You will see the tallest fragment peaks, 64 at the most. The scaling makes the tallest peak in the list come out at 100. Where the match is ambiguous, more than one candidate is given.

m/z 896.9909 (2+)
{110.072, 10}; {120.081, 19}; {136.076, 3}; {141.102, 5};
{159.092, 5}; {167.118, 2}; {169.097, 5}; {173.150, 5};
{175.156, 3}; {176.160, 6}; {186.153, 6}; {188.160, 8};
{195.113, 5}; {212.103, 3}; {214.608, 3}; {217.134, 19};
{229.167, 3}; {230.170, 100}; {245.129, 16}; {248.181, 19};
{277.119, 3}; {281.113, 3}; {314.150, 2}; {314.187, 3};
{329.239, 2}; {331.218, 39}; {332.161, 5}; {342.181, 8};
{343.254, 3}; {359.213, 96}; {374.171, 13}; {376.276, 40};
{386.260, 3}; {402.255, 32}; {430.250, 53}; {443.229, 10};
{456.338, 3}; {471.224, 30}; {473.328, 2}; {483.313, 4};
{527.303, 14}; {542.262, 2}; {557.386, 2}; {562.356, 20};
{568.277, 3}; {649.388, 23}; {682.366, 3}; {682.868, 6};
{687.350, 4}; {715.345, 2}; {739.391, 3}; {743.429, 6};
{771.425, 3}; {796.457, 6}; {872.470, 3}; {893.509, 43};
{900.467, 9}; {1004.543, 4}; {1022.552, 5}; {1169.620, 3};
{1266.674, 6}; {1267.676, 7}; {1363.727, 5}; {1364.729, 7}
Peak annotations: y1 376.276, y2 562.356, y3 649.388, y4 796.457, y5 893.509, y6 1022.552, y7 1169.620, y8 1266.674, y9 1363.727, y9++ 682.366, b1 359.213, b2 430.250, b3 527.303, b5 771.425, b6 900.467, y6-H2O 1004.543, a1 331.218, a2 402.255, a5 743.429, a6 872.470, int. AP-CO 141.102, int. PP-CO 167.118, int. AP 169.097, int. PP 195.113, int. PF-CO 217.134, int. PF 245.129, int. FE 277.119, int. PFS-H2O 314.150, int. PFS 332.161, int. PPF 342.181, int. PFE 374.171, int. PPFE 471.224, int. PPFEP 568.277, int. PPFEPF 715.345, imm. F 120.081, imm. W 159.092, whole tag 230.170, y8 M+1 1267.676, y9 M+1 1364.729
Call: [TMT6plex]-EAPPFEPFSWK[TMT6plex] (confident, 99%)
Modifications: a TMT 6/10/11-plex tag on the N-terminus and a TMT 6/10/11-plex tag on K11
Calculated monoisotopic mass: 1791.9602 Da
Precursor error: +4.0 ppm
Intensity explained: 85%
Cleavages seen: 10 of 10
Source protein: 26S proteasome regulatory subunit RPN2, putative (PF3D7_1466300, Q8IKH3)
Neutral mass: 1791.967 Da

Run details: Sample species: Plasmodium falciparum. Proteins were digested with trypsin. For these measurements the instrument was Q Exactive and fragmentation was done by HCD.